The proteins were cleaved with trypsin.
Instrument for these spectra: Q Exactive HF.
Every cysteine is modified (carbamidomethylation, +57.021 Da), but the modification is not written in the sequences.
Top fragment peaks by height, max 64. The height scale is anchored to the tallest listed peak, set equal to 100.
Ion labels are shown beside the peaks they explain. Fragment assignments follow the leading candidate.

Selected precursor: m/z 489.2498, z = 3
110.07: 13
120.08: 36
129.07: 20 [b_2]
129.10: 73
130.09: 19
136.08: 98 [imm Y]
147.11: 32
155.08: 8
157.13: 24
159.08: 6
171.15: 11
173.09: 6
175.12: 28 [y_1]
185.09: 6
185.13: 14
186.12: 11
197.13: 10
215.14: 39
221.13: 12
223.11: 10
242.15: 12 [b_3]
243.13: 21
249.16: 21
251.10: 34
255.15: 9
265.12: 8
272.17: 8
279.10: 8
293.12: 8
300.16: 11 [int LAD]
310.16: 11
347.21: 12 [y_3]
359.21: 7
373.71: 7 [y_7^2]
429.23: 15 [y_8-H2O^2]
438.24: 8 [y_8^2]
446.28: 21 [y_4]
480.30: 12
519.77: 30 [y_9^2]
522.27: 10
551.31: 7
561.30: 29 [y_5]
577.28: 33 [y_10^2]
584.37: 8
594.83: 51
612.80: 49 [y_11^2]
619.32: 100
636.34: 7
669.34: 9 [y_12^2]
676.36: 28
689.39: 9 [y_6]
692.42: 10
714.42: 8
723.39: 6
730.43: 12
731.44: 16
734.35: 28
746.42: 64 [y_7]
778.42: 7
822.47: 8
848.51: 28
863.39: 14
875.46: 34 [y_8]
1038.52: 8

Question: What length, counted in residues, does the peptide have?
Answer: 14 residues in total.

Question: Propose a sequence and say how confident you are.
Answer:
* GALADYEGKDVATR	99%

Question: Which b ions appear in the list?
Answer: b2 and b3.

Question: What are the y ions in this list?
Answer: y1, y3, y4, y5, y6, y7, y8, y9, y10, y11 and y12.

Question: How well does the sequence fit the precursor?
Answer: Against the calculated m/z of 489.2476, the error is +4.6 ppm.

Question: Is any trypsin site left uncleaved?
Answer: Total missed: 1 (after K9).